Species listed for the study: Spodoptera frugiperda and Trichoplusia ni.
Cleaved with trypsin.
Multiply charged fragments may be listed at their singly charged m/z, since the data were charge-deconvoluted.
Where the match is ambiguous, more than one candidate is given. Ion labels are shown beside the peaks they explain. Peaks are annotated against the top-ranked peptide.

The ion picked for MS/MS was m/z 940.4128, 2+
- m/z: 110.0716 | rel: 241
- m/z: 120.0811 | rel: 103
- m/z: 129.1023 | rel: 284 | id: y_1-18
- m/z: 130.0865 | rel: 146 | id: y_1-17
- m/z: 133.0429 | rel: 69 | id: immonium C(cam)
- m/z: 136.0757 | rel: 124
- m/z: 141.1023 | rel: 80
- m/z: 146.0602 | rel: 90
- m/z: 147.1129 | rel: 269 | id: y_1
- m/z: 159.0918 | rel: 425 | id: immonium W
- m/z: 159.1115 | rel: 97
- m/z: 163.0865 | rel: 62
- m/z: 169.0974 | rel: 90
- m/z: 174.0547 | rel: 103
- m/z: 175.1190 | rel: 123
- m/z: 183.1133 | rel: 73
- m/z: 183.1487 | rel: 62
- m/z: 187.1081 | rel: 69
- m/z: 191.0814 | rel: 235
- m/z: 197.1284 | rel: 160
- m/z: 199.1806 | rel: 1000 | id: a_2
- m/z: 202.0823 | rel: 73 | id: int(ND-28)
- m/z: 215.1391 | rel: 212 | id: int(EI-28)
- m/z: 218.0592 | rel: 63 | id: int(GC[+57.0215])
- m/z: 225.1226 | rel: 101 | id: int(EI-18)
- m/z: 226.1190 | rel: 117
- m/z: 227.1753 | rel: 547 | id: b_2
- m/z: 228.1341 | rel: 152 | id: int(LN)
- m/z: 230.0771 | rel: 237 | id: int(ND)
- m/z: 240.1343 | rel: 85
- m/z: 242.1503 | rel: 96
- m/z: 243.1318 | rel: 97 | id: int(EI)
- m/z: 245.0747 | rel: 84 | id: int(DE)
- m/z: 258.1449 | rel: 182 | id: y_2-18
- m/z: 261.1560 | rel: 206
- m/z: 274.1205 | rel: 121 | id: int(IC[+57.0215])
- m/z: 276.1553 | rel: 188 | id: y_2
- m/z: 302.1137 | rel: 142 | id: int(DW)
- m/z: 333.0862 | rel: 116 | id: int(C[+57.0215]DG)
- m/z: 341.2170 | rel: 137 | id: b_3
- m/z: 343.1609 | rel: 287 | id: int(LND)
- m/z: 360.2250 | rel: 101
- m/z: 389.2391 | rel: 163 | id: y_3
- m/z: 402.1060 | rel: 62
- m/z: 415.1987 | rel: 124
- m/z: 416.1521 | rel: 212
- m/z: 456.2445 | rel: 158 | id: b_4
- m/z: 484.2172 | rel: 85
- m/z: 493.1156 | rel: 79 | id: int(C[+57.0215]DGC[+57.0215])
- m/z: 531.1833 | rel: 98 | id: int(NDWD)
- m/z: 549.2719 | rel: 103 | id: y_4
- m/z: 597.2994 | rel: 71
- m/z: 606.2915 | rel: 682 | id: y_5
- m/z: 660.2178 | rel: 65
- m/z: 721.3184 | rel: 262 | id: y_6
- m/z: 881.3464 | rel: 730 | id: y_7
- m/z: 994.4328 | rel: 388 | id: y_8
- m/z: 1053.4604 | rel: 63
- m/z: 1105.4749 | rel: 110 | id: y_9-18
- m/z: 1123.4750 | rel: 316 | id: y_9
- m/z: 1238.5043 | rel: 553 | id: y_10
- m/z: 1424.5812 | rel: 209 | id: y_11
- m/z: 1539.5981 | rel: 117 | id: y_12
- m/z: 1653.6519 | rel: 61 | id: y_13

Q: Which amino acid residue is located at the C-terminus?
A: It is lysine (K).

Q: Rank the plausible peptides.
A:
  ILNDWDEIC[+57.0215]DGC[+57.0215]IEK | confident, 99%

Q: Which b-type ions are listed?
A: b2, b3 and b4.